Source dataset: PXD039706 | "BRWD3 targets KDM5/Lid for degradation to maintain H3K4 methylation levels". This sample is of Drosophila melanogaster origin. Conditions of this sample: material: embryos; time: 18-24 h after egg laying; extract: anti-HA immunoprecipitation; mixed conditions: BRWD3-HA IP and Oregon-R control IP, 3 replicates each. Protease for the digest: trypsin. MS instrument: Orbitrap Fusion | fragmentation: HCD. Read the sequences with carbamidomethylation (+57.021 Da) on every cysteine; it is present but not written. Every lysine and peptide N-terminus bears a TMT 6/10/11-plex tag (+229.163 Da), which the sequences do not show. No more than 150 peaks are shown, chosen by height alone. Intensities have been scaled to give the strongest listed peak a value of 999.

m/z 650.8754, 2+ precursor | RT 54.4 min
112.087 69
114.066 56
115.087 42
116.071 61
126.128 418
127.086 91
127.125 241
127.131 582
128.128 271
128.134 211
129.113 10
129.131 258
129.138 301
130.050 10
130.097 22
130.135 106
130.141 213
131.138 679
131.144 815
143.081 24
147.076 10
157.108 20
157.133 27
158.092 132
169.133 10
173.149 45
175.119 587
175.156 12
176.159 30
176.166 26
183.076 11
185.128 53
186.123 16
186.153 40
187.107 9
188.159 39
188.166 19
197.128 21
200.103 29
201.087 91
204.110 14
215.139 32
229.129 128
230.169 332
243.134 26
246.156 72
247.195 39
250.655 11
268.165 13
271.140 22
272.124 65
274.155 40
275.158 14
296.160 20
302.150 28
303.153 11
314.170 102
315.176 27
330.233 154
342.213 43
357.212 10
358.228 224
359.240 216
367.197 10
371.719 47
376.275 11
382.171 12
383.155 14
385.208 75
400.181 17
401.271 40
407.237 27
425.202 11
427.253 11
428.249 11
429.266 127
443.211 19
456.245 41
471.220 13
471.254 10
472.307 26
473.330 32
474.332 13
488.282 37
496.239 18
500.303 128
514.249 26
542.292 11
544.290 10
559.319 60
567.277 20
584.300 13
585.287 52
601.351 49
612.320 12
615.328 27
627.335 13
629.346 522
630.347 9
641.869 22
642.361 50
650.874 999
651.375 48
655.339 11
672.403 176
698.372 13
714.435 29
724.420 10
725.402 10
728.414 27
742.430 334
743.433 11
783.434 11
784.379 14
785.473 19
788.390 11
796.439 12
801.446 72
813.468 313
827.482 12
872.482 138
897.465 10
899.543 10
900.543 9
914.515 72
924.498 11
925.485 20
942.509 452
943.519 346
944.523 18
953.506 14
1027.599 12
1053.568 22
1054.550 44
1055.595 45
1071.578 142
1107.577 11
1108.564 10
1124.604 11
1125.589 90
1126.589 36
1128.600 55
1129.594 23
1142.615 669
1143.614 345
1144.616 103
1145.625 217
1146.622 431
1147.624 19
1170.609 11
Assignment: QAAELAEIAR 0.99
Elemental formula: C53[13C]4H98N15[15N]O18
Theoretical neutral mass: 1299.7350 Da
Precursor error: +1.0 ppm
Share of listed intensity explained: 75%
Taxon: Drosophila melanogaster
Stretches of unproven order: none
Annotation: 112.087 Imm-R-NH3; 115.087 internal-AA-CO; 126.128 tag reporter; 127.125 tag reporter; 127.131 tag reporter; 128.128 tag reporter; 128.134 tag reporter; 129.113 Imm-R; 129.131 tag reporter; 129.138 tag reporter; 130.135 tag reporter; 130.141 tag reporter; 131.138 tag reporter; 131.144 tag reporter; 143.081 internal-AA; 157.108 y1-H2O; 157.133 internal-LA-CO; 158.092 y1-NH3; 175.119 y1; 183.076 internal-AE-H2O; 185.128 internal-LA; 201.087 internal-AE; 215.139 internal-EL-CO; 229.129 y2-NH3; 230.169 cleaved tag; 243.134 internal-EL; 246.156 y2; 272.124 internal-AAE; 296.160 internal-AEL-H2O; 314.170 internal-AEL; 315.176 internal-AEL M+1; 330.233 a1; 342.213 y3-NH3; 358.228 b1; 359.240 y3; 385.208 internal-AAEL; 401.271 a2; 427.253 internal-LAEI; 429.266 b2; 443.211 internal-ELAE; 471.254 y4-NH3; 472.307 a3; 488.282 y4; 500.303 b3; 542.292 y5-NH3; 559.319 y5; 601.351 a4; 612.320 b4-NH3; 629.346 b4; 630.347 b4 M+1; 641.869 parent-H2O^2; 642.361 parent-NH3^2; 650.874 parent^2; 651.375 parent^2 M+1; 672.403 y6; 714.435 a5; 724.420 b5-H2O; 725.402 b5-NH3; 742.430 b5; 743.433 b5 M+1; 783.434 y7-H2O; 785.473 a6; 796.439 b6-NH3; 801.446 y7; 813.468 b6; 872.482 y8; 914.515 a7; 924.498 b7-H2O; 925.485 b7-NH3; 942.509 b7; 943.519 b7 M+1; 944.523 b7 M+2; 1027.599 a8; 1055.595 b8